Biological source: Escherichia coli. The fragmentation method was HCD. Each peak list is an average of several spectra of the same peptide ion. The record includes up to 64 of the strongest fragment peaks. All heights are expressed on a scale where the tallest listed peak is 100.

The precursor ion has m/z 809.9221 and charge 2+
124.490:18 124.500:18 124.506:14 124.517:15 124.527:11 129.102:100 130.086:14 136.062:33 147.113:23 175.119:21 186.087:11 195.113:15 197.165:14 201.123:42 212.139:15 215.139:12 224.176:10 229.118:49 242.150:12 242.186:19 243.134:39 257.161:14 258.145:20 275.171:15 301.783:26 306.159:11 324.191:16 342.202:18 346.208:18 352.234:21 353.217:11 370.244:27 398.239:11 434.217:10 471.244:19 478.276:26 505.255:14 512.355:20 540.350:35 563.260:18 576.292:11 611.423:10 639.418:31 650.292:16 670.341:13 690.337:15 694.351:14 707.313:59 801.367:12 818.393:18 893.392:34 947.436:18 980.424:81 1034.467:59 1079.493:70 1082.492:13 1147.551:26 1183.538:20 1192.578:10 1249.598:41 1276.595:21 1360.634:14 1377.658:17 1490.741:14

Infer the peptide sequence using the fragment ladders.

Converting the precursor at m/z 809.9221 (2+) to neutral mass gives 1617.830 Da.

Start at 19.018 (water plus a proton) and follow the y series from the C-terminus:
y1 147.113: +128.095 = K
y2 275.171: +128.058 = Q
y3 346.208: +71.037 = A
y5 563.260: +217.052 = tentatively C + N, order unknown
y6 650.292: +87.032 = S
y7 707.313: +57.021 = G
y8 893.392: +186.079 = W
y9 980.424: +87.032 = S
y10 1079.493: +99.069 = V
y11 1192.578: +113.085 = L/I
y12 1249.598: +57.020 = G
y13 1377.658: +128.060 = Q
y14 1490.741: +113.083 = L/I
Last y ion to MH+: 128.10 = K

b ladder, read from the N-terminal end, beginning with a proton (1.007):
b2 242.186: +241.179 = tentatively K + L/I, order unknown
b3 370.244: +128.058 = Q
b5 540.350: +170.106 = tentatively A + V, or G + L/I, order unknown
b6 639.418: +99.068 = V

Putting the steps together: KLQGLVSWGS{217.052}AQK. This is not a full sequence. L is written for L/I.

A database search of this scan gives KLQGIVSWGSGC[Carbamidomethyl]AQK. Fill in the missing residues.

217.052: GC[Carbamidomethyl], 217.052 by calculation
The peptide's calculated mass is 1617.830 Da.

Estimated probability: 0.99
Assignments: {"y1+": 147.113, "y2+": 275.171, "y3+": 346.208, "y5+": 563.260, "y6+": 650.292, "y7+": 707.313, "y8+": 893.392, "y9+": 980.424, "y10+": 1079.493, "y11+": 1192.578, "y12+": 1249.598, "y13+": 1377.658, "y14+": 1490.741, "b2+": 242.186, "b3+": 370.244, "b5+": 540.350, "b6+": 639.418, "y1-H2O+": 129.102, "y1-NH3+": 130.086, "y2-H2O+": 257.161, "y2-NH3+": 258.145, "y13-NH3+": 1360.634, "b2-H2O+": 224.176, "b3-H2O+": 352.234, "b3-NH3+": 353.217, "a5+": 512.355, "a6+": 611.423, "int. QG": 186.087, "int. LQ": 242.150, "int. QGIV": 398.239}